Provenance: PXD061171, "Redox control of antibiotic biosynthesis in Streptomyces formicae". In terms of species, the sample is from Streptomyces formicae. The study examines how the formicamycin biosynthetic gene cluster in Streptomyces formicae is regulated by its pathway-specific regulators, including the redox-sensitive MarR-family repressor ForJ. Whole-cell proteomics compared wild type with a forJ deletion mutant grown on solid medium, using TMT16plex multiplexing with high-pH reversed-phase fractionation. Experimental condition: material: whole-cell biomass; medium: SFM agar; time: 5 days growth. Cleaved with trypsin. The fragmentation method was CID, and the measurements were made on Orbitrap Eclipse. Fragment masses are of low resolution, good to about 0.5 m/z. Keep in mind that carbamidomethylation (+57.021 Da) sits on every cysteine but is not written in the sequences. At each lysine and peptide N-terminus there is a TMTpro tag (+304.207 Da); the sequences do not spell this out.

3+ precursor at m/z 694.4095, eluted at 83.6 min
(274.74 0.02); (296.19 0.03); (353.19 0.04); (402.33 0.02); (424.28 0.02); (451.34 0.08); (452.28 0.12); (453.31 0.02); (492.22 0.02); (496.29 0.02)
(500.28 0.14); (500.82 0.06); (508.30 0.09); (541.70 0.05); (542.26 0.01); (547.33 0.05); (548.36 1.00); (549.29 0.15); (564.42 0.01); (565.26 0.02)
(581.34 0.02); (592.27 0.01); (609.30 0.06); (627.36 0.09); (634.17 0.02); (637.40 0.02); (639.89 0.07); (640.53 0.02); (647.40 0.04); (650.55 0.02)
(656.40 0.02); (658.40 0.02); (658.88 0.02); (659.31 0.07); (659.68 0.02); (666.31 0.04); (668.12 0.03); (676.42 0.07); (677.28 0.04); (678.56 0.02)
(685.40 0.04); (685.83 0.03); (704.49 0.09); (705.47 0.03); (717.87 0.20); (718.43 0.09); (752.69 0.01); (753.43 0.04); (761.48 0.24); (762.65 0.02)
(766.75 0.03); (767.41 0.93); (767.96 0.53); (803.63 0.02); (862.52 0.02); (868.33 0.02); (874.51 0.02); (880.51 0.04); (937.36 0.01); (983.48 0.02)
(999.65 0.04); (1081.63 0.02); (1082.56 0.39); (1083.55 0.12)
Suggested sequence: LTDEYGVPVVGVPK [firm, 99%]
Molecular formula: C84[13C]14H159N17[15N]4O27 | Matched intensity: 61% | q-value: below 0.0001 | Protein match: Pyrophosphate--fructose 6-phosphate 1-phosphotransferase (pfp, A0A291Q5P3) | Neutral mass: 2080.207 Da
Annotated peaks:
274.74  y2++
451.34  y1
452.28  y6++
500.28  y7++
548.36  y2
549.29  y2 isotope
639.89  b9++
647.40  y3
704.49  y4
705.47  y4 isotope
717.87  b11++
767.41  b12++
803.63  y5
983.48  b6
999.65  y7
1082.56  b7
1083.55  b7 isotope